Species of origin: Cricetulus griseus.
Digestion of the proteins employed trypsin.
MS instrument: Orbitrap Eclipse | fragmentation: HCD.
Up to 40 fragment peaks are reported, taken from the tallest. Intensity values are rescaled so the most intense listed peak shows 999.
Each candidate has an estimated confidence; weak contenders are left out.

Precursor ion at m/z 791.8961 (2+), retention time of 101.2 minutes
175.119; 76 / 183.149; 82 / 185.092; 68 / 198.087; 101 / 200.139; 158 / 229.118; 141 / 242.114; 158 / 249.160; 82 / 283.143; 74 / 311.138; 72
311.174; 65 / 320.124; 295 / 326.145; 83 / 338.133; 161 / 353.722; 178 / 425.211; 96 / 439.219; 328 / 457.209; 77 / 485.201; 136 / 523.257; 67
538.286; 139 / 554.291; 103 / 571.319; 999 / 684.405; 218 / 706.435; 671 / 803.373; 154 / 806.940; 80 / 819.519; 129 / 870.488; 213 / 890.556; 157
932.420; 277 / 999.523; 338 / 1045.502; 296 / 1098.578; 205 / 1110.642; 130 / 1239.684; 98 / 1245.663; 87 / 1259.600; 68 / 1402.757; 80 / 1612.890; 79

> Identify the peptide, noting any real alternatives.
(-17.03)-QVIDVLETDQHFR, probability 99%

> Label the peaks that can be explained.
y1 (175.119) | b4 (439.219) | y8^2 (523.257) | b5 (538.286) | y6 (803.373) | y7 (932.420) | y8 (1045.502) | y10 (1259.600)